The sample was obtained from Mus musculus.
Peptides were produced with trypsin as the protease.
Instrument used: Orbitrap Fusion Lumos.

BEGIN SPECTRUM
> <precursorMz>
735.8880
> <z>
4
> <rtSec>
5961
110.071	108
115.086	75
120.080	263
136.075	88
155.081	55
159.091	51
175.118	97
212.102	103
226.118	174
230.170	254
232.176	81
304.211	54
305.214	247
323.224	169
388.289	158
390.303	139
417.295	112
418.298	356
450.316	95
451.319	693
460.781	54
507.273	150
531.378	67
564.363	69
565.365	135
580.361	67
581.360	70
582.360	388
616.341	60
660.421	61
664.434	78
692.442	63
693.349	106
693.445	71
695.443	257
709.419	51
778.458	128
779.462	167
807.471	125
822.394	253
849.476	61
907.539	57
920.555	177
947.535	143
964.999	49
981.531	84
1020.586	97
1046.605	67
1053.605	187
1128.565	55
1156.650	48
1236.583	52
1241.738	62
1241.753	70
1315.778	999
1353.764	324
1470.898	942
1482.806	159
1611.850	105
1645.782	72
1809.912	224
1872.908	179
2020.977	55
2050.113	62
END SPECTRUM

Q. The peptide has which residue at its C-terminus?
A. Lysine [K].

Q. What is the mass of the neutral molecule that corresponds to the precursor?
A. Using (m/z − 1.00728) × 4, the mass is 2939.523 Da.

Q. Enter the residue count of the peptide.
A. Peptide length = 16 residues.

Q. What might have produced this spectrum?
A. [TMTpro]-SDWEVK[TMTpro]EEM[Oxidation]DFPQLMK[TMTpro], confident, 99%

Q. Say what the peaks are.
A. 451.319 y1, 582.360 y2, 1353.764 b6, 120.080 imm. F, 695.443 y3, 822.394 b4, 305.214 intact tag, 1809.912 b10-CH4SO, 920.555 y5, 1482.806 b7, 507.273 b2, 693.349 b3, 1611.850 b8, 2020.977 b11, 460.781 y5++, 159.091 imm. W
Probably co-isolated: [TMTpro]-IFVDIEK[TMTpro] (2+, m/z 736.45): 565.365 b2, 580.361 y2, 664.434 b3, 693.445 y3, 779.462 b4, 907.539 y5